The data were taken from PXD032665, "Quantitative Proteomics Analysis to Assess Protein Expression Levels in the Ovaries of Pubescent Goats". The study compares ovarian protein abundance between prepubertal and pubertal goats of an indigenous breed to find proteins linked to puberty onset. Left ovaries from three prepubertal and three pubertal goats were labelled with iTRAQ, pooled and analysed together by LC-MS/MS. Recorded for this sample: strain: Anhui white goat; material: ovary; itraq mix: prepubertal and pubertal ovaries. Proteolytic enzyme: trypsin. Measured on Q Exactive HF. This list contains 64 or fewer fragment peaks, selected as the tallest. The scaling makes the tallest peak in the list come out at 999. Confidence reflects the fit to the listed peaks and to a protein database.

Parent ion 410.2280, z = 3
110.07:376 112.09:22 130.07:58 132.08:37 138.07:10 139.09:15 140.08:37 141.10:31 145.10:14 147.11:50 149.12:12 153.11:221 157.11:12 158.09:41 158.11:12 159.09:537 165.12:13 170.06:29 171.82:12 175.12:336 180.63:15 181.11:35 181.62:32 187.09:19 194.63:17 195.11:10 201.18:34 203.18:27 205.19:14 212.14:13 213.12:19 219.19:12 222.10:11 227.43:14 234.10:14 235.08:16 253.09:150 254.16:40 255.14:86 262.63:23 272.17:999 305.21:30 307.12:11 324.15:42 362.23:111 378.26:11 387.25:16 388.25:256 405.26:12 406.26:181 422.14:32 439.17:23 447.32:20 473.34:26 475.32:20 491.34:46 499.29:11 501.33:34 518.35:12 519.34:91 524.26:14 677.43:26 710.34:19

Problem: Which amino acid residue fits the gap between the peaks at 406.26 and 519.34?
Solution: Spacing 113.08 -> leucine or isoleucine (L/I), residue mass 113.08.

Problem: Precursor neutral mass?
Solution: From (m/z − 1.00728) × 3 we get 1227.662 Da.

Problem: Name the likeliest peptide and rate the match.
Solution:
#1 [+304.2054]-TLWHDPR (probable, 95%)

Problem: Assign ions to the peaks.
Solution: 175.12 y1 | 272.17 y2 | 524.26 y4 | 262.63 y4++ | 710.34 y5 | 406.26 b1 | 519.34 b2 | 157.11 y1-H2O | 158.09 y1-NH3 | 254.16 y2-H2O | 255.14 y2-NH3 | 501.33 b2-H2O | 378.26 a1 | 491.34 a2 | 677.43 a3 | 253.09 internal HD | 324.15 internal WH | 439.17 internal WHD | 110.07 imm H | 112.09 imm R-NH3 | 159.09 imm W

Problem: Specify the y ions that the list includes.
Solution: y1, y2, y4 and y5.

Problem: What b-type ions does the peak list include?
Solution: b1 and b2.

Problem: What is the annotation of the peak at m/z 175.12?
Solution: The signal at m/z 175.12 is annotated y1: the last residue (R), charge 1+.

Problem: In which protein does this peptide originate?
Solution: Thrombospondin-1 (THBS1, A0A452F1G2), residues 1140 to 1146.